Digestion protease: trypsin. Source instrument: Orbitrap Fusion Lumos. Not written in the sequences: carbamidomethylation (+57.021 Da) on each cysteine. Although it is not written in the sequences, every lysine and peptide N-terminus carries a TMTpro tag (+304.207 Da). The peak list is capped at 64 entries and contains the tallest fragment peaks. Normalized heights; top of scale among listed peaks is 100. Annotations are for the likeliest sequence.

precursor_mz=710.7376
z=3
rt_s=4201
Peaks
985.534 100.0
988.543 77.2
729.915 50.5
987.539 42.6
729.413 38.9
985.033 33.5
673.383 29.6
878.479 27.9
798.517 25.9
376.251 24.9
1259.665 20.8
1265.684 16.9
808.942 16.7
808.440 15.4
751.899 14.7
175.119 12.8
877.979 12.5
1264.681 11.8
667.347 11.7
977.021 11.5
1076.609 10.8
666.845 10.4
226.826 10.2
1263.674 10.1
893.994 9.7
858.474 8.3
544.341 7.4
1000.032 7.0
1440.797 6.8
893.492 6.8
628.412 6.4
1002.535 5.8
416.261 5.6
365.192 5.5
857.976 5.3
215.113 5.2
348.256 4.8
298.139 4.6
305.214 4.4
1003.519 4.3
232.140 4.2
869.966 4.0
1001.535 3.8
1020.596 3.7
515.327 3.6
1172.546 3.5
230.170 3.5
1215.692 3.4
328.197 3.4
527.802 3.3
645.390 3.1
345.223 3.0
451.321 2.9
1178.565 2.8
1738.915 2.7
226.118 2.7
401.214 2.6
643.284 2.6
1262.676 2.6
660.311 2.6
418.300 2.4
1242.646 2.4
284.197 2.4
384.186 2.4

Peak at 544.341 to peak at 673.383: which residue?
The residue matching the gap of 129.042 is glutamate (E), residue mass 129.043.

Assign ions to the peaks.
y1+: 175.12
y2-NH3+: 215.11
y2+: 232.14
int AVL: 284.20
int PAE: 298.14
cleaved tag: 305.21
y3-NH3+: 328.20
y3+: 345.22
a1+: 348.26
b1+: 376.25
y4+: 416.26
y5+: 515.33
b7++: 527.80
b3+: 544.34
y6+: 628.41
a4+: 645.39
int PQRYD: 660.31
b9++: 666.85
b9++ isotope: 667.35
b4+: 673.38
y13++: 729.41
y13++ isotope: 729.92
b11++: 751.90
y8+: 798.52
b12++: 808.44
b12++ isotope: 808.94
b13++: 857.98
b13++ isotope: 858.47
y16++: 877.98
b14++: 893.49
b14++ isotope: 893.99
y10+: 1076.61
y11-NH3+: 1215.69
y13-NH3+: 1440.80

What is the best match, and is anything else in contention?
APAEPQRYDAVLVAIGR (firm, 99%)

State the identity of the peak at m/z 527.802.
Ion: b7++. m/z: 527.802. Corresponds to the first 7 residues (APAEPQR), charge 2+.